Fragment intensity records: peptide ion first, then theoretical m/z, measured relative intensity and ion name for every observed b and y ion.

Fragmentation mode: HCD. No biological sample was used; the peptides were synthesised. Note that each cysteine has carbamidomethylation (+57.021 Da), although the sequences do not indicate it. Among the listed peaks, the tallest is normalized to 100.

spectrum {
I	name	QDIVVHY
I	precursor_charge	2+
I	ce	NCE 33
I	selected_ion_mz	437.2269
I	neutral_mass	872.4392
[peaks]
182.081: 8.0 y1
244.093: 8.0 b2
259.142: 1.0 y4^2
315.684: 3.0 y5^2
319.140: 100.0 y2
346.690: 6.0 b6^2
357.177: 4.0 b3
418.208: 32.0 y3
456.245: 1.0 b4
517.277: 34.0 y4
630.361: 10.0 y5
745.388: 4.0 y6
}

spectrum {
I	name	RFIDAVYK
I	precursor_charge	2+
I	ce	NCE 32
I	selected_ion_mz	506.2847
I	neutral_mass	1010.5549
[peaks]
147.113: 37.0 y1
302.166: 1.0 b5^2
310.176: 48.0 y2
409.245: 3.0 y3
417.261: 1.0 b3
480.282: 9.0 y4
532.288: 44.0 b4
603.325: 65.0 b5
702.393: 100.0 b6
865.457: 30.0 b7
}

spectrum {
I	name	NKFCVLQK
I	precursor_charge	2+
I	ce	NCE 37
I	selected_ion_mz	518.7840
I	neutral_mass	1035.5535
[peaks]
147.113: 54.0 y1
243.145: 35.0 b2
275.171: 44.0 y2
275.626: 2.0 b4^2
388.255: 52.0 y3
390.214: 32.0 b3
461.763: 13.0 y7^2
487.324: 22.0 y4
550.244: 16.0 b4
647.354: 59.0 y5
649.313: 25.0 b5
762.397: 10.0 b6
794.423: 100.0 y6
890.455: 3.0 b7
922.518: 3.0 y7
}

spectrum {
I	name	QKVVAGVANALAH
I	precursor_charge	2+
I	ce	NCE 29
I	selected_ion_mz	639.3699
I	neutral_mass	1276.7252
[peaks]
156.077: 100.0 y1
227.114: 53.0 y2
257.161: 23.0 b2
340.198: 21.0 y3
356.229: 83.0 b3
411.235: 13.0 y4
434.256: 2.0 b9^2
455.298: 16.0 b4
461.759: 1.0 y10^2
469.775: 4.0 b10^2
525.278: 15.0 y5
526.335: 8.0 b5
561.835: 1.0 b12^2
575.341: 15.0 y12^2
596.315: 36.0 y6
695.383: 11.0 y7
752.405: 78.0 y8
823.442: 82.0 y9
867.505: 2.0 b9
922.510: 71.0 y10
938.542: 2.0 b10
1021.579: 58.0 y11
1051.626: 3.0 b11
1122.663: 8.0 b12
}

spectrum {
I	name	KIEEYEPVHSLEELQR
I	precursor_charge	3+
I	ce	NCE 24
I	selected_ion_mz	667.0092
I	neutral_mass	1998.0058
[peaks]
175.119: 8.0 y1
242.186: 12.0 b2
371.229: 7.0 b3
396.692: 2.0 b6^2
416.262: 6.0 y3
445.219: 6.0 b7^2
500.271: 5.0 b4
506.265: 63.0 y8^2
545.304: 10.0 y4
555.799: 2.0 y9^2
563.282: 44.0 b9^2
604.325: 40.0 y10^2
606.798: 27.0 b10^2
663.335: 11.0 b5
668.846: 4.0 y11^2
674.347: 22.0 y5
727.862: 7.0 b12^2
750.378: 20.0 y12^2
787.431: 21.0 y6
792.377: 30.0 b6
814.899: 23.0 y13^2
874.463: 57.0 y7
879.421: 100.0 y14^2
935.963: 59.0 y15^2
988.499: 30.0 b8
1011.522: 15.0 y8
1207.643: 6.0 y10
}

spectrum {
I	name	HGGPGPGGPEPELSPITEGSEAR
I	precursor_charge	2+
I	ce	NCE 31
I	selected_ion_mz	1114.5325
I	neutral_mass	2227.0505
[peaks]
175.119: 17.4 y1
195.088: 21.7 b2
246.156: 34.8 y2
252.109: 17.4 b3
375.199: 4.3 y3
406.183: 34.8 b5
503.236: 4.3 b6
519.252: 43.5 y5
560.258: 17.4 b7
617.279: 21.7 b8
648.295: 13.0 y6
714.332: 4.3 b9
749.342: 21.7 y7
843.374: 47.8 b10
911.945: 30.4 y18^2
940.455: 13.0 y19^2
959.479: 52.2 y9
988.982: 82.6 y20^2
1017.492: 100.0 y21^2
1046.003: 21.7 y22^2
1046.511: 73.9 y10
1069.470: 8.7 b12
1159.595: 21.7 y11
1182.554: 8.7 b13
1269.586: 13.0 b14
1385.691: 87.0 y13
1479.723: 4.3 b16
1611.786: 26.1 y15
1668.807: 17.4 y16
1709.813: 4.3 b18
1822.882: 13.0 y18
1879.903: 8.7 y19
}

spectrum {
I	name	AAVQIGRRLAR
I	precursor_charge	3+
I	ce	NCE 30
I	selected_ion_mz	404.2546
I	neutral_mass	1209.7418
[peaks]
143.081: 50.0 b2
175.119: 16.7 y1
364.736: 16.7 y6^2
421.278: 33.3 y7^2
485.307: 83.3 y8^2
534.841: 100.0 y9^2
570.360: 83.3 y10^2
}

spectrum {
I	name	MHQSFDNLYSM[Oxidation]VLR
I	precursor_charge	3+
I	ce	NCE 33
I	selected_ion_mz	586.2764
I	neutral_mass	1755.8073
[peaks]
175.119: 48.0 y1
269.107: 32.0 b2
288.203: 12.0 y2
311.173: 8.0 y5^2
373.650: 4.0 b6^2
387.271: 20.0 y3
392.705: 8.0 y6^2
397.165: 20.0 b3
430.671: 8.0 b7^2
484.197: 8.0 b4
487.213: 8.0 b8^2
534.307: 16.0 y4
621.339: 100.0 y5
631.266: 8.0 b5
746.293: 20.0 b6
784.402: 64.0 y6
860.336: 64.0 b7
973.420: 28.0 b8
}

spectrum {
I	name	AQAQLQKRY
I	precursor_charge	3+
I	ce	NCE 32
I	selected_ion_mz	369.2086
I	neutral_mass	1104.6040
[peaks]
136.074: 24.0 Imm-Y
182.081: 4.0 y1
200.103: 64.0 b2
271.140: 3.0 b3
297.672: 3.0 y4^2
338.182: 31.0 y2
354.214: 13.0 y5^2
418.243: 7.0 y6^2
453.761: 21.0 y7^2
466.277: 53.0 y3
594.336: 80.0 y4
707.420: 100.0 y5
835.478: 20.0 y6
906.516: 5.0 y7
}

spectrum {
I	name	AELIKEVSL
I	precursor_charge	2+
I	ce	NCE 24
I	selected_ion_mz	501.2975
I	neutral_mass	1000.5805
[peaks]
132.102: 32.0 y1
201.087: 100.0 b2
219.134: 52.0 y2
314.171: 38.0 b3
318.202: 2.0 y3
401.258: 26.0 y7^2
427.255: 12.0 b4
435.750: 6.0 b8^2
447.245: 2.0 y4
465.779: 3.0 y8^2
555.350: 1.0 b5
575.340: 42.0 y5
684.393: 7.0 b6
688.424: 49.0 y6
783.461: 36.0 b7
801.508: 83.0 y7
870.493: 29.0 b8
930.551: 2.0 y8
}

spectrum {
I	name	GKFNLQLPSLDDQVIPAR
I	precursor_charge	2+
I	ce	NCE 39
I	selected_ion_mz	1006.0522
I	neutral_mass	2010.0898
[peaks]
175.119: 16.0 y1
186.124: 18.0 b2
246.156: 2.0 y2
333.192: 7.0 b3
343.209: 33.0 y3
447.235: 5.0 b4
456.293: 9.0 y4
555.361: 5.0 y5
557.299: 3.0 y10^2
560.319: 8.0 b5
683.420: 54.0 y6
688.378: 3.0 b6
798.447: 44.0 y7
801.462: 2.0 b7
913.474: 6.0 y8
1026.558: 3.0 y9
1113.590: 11.0 y10
1210.643: 100.0 y11
1323.727: 28.0 y12
1451.785: 10.0 y13
1564.869: 7.0 y14
}

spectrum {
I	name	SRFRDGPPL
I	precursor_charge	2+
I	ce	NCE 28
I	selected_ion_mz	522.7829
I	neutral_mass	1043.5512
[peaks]
326.207: 16.7 y3
331.672: 100.0 b5^2
383.229: 33.3 y4
662.337: 33.3 b5
801.425: 16.7 y7
}

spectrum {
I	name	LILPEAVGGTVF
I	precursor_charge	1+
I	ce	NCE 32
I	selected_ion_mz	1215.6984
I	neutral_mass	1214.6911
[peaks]
227.175: 49.4 b2
265.155: 5.7 y2
340.259: 19.5 b3
366.202: 2.3 y3
423.224: 2.3 y4
437.312: 6.9 b4
480.245: 8.0 y5
579.314: 18.4 y6
637.392: 50.6 b6
650.351: 10.3 y7
736.460: 44.8 b7
793.482: 12.6 b8
850.503: 8.0 b9
876.446: 100.0 y9
951.551: 10.3 b10
989.530: 18.4 y10
1050.619: 2.3 b11
}

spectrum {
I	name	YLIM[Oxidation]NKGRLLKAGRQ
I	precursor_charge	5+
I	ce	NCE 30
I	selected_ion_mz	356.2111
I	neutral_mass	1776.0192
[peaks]
147.076: 6.0 y1
216.122: 5.0 y4^2
277.155: 6.0 b2
280.169: 9.0 y5^2
303.178: 9.0 y2
333.545: 4.0 y9^3
360.199: 41.0 y3
393.253: 9.0 y7^2
414.258: 23.0 y11^3
431.236: 91.0 y4
463.270: 100.0 y12^3
499.815: 73.0 y9^2
500.965: 58.0 y13^3
559.331: 30.0 y5
563.862: 50.0 y10^2
620.883: 77.0 y11^2
672.415: 6.0 y6
694.401: 20.0 y12^2
785.499: 4.0 y7
}